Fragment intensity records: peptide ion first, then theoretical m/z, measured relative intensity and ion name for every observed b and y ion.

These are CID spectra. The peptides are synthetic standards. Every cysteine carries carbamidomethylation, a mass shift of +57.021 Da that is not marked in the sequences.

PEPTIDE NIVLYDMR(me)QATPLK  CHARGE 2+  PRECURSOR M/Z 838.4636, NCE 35
327.203 200 b3
357.250 420 y3
414.259 30 y7(2+)
440.287 70 b4
458.297 160 y4
479.779 30 y8(2+)
510.271 10 b8(2+)
529.334 50 y5
537.292 40 y9(2+)
574.300 20 b9(2+)
603.350 50 b5
609.819 30 b10(2+)
618.824 100 y10(2+)
657.393 90 y6
660.342 50 b11(2+)
675.366 170 y11(2+)
708.869 30 b12(2+)
718.377 110 b6
724.900 320 y12(2+)
765.411 330 b13(2+)
781.442 120 y13(2+)
827.510 80 y7
849.417 20 b7
958.550 460 y8
1019.534 70 b8
1073.577 150 y9
1147.593 80 b9
1218.630 310 b10
1236.641 260 y10
1319.678 999 b11
1349.725 210 y11
1416.730 10 b12
1448.793 110 y12
1529.814 160 b13

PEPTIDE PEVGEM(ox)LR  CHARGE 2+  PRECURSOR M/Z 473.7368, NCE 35
175.119 30 y1
227.103 569 b2
288.203 40 y2
326.171 200 b3
360.689 20 y6(2+)
383.193 20 b4
435.238 70 y3
512.235 20 b5
564.281 50 y4
621.302 559 y5
659.271 10 b6
720.371 999 y6
772.355 20 b7
849.413 130 y7

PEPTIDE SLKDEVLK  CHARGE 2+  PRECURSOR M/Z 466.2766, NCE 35
147.113 130 y1
201.123 140 b2
244.658 30 y4(2+)
260.197 130 y2
329.218 20 b3
336.682 10 b6(2+)
359.265 120 y3
366.219 839 y6(2+)
422.761 230 y7(2+)
444.245 230 b4
488.308 180 y4
573.288 100 b5
603.335 629 y5
672.356 190 b6
731.430 999 y6
785.440 310 b7

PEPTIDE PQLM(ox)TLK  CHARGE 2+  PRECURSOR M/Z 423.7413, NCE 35
147.113 122 y1
226.119 367 b2
260.197 41 y2
311.186 10 y5(2+)
339.203 82 b3
361.245 51 y3
375.215 41 y6(2+)
486.238 61 b4
508.280 112 y4
587.286 82 b5
621.364 999 y5
700.370 122 b6
749.423 255 y6

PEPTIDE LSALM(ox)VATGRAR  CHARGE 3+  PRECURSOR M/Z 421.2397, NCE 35
201.123 110 b2
272.160 10 b3
280.667 30 y5(2+)
316.185 20 y6(2+)
365.720 20 y7(2+)
385.245 10 b4
402.257 30 y3
439.237 110 y8(2+)
495.779 160 y9(2+)
531.298 999 y10(2+)
532.280 160 b5
574.814 729 y11(2+)

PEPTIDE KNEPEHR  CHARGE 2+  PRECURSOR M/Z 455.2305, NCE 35
175.119 300 y1
243.145 110 b2
269.640 20 y4(2+)
312.178 679 y2
372.188 150 b3
391.183 350 y6(2+)
441.220 50 y3
538.273 819 y4
598.283 400 b5
667.316 320 y5
735.342 230 b6
781.359 999 y6

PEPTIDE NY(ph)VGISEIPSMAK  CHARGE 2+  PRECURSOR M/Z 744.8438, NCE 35
218.150 20 y2
349.190 30 y3
358.080 340 b2
388.205 30 y7(2+)
431.721 10 y8(2+)
436.222 40 y4
457.148 360 b3
488.263 90 y9(2+)
514.170 100 b4
516.773 20 y10(2+)
533.275 999 y5
566.308 40 y11(2+)
627.254 470 b5
646.359 180 y6
687.822 120 y12(2+)
714.286 160 b6
775.402 150 y7
843.328 100 b7
862.434 839 y8
956.412 609 b8
975.518 120 y9
1032.539 719 y10
1053.465 40 b9
1131.608 539 y11
1140.497 10 b10
1271.538 60 b11
1342.575 90 b12